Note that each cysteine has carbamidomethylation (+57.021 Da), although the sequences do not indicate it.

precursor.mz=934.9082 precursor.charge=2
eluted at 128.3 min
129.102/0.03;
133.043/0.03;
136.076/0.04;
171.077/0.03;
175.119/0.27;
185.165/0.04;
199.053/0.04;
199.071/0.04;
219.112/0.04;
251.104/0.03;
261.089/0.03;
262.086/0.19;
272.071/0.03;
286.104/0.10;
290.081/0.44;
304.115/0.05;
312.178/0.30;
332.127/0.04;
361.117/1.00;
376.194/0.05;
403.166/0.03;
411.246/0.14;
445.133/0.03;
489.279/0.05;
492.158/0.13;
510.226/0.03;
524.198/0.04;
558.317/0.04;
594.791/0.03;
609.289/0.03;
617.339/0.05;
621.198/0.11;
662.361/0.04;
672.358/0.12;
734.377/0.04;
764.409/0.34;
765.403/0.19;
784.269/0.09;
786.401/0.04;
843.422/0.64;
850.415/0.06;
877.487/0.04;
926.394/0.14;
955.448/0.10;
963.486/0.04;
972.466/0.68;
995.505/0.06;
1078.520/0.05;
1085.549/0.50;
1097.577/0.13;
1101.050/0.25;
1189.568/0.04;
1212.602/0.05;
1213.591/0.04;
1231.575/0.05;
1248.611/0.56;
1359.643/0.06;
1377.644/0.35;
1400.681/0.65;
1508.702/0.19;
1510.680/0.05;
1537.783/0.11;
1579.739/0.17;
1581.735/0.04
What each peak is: 175.12 = y1, 312.18 = y2, 411.25 = y3, 558.32 = y4, 672.36 = y5, 786.40 = y6, 843.42 = y7, 972.47 = y8, 1085.55 = y9, 1248.61 = y10, 1377.64 = y11, 1508.70 = y12, 1579.74 = y13, 290.08 = b2, 361.12 = b3, 492.16 = b4, 621.20 = b5, 784.27 = b6, 1231.58 = y10-NH3, 1359.64 = y11-H2O, 272.07 = b2-H2O, 133.04 = a1, 262.09 = a2, 926.39 = precursor-NH3++, 261.09 = ME internal, 332.13 = EAM internal, 136.08 = imm. Y
Candidate: CEAMEYLEGNNFVHR - 99%
Mods: only the fixed ones
Molecular formula: C79H117N23O26S2
Calculated mass: 1867.7982 Da
Share of listed intensity explained: 68%
From protein: Tyrosine-protein kinase CSK (CSK, P41240)
Location: 299-313
Taxon: Homo sapiens
Precursor neutral mass: 1867.802 Da

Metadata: The sample comes from Homo sapiens. Sample details: material: peripheral blood mononuclear cell nuclear extract; treatment: none (nuclear proteome); extract: nuclear extract, FASP digest; method: label-free, SAX fractionation; fraction: SAX pH 5. Fragmentation was carried out by HCD.